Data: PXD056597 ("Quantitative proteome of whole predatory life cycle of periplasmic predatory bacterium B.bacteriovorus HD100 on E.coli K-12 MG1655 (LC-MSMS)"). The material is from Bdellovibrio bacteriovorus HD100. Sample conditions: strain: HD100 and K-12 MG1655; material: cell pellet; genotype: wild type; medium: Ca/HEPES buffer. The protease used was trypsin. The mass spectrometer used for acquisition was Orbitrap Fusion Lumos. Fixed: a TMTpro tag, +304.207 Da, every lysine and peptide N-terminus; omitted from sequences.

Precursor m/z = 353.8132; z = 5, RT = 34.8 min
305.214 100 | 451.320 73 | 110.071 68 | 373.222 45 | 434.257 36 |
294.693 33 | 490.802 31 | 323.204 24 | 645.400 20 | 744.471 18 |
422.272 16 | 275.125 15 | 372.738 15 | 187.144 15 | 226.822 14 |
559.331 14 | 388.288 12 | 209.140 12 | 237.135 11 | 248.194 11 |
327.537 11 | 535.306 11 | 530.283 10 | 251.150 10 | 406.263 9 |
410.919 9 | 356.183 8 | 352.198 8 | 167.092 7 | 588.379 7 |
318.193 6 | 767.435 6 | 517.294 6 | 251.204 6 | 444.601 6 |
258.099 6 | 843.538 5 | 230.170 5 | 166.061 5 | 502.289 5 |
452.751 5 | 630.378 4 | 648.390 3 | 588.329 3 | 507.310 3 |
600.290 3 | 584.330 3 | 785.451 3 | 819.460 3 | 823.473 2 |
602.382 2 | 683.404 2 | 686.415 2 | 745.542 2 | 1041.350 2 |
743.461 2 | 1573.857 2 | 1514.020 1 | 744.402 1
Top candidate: ETLHHVVGHK - secure
Modified residues: only the fixed ones | Elemental formula: C67[13C]14H131N19[15N]4O20 | Mass error: +0.2 ppm | Matched intensity: 82% | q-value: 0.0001 | Organism: Bdellovibrio bacteriovorus | Observed mass: 1764.030 Da
Interpreted peaks: 451.320: y1, 588.379: y2, 294.693: y2^2+, 645.400: y3, 323.204: y3^2+, 744.471: y4, 372.738: y4^2+, 843.538: y5, 422.272: y5^2+, 490.802: y6^2+, 327.537: y6^3+, 559.331: y7^2+, 373.222: y7^3+, 410.919: y8^3+, 444.601: y9^3+, 434.257: b1, 535.306: b2, 648.390: b3, 785.451: b4, 517.294: b2-H2O, 630.378: b3-H2O, 767.435: b4-H2O, 452.751: b5-H2O^2+, 502.289: b6-H2O^2+, 406.263: a1, 507.310: a2, 209.140: internal-HV-CO, 237.135: internal-HV, 251.150: internal-LH, 275.125: internal-HH, 352.198: internal-TLH, 110.071: immonium H, 305.214: intact tag